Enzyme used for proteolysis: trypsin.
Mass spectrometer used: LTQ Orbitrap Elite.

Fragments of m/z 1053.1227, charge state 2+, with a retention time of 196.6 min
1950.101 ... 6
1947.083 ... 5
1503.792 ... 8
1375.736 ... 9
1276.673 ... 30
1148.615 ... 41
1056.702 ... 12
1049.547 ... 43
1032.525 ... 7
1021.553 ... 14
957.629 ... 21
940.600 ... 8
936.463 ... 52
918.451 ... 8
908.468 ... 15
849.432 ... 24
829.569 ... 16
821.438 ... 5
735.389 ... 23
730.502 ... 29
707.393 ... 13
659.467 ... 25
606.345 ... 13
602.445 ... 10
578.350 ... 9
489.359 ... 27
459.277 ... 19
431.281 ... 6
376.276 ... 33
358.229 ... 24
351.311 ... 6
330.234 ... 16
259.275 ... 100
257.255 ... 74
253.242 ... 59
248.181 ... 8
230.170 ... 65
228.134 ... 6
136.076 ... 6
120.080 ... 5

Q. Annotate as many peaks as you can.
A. 120.080 -> imm(F), 228.134 -> internal VQ, 230.170 -> intact tag, 330.234 -> a1, 358.229 -> b1, 376.276 -> y1, 431.281 -> a2, 459.277 -> b2, 489.359 -> y2, 578.350 -> a3, 602.445 -> y3, 606.345 -> b3, 659.467 -> y4, 707.393 -> a4, 730.502 -> y5, 735.389 -> b4, 821.438 -> a5, 829.569 -> y6, 849.432 -> b5, 908.468 -> a6, 918.451 -> b6-H2O, 936.463 -> b6, 940.600 -> y7-NH3, 957.629 -> y7, 1021.553 -> a7, 1032.525 -> b7-NH3, 1049.547 -> b7, 1056.702 -> y8, 1148.615 -> b8, 1276.673 -> b9, 1375.736 -> b10, 1503.792 -> b12

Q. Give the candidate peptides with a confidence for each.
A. (+229.16)-QTFENSLVQVAGILK(+229.16)
Est. probability: 99%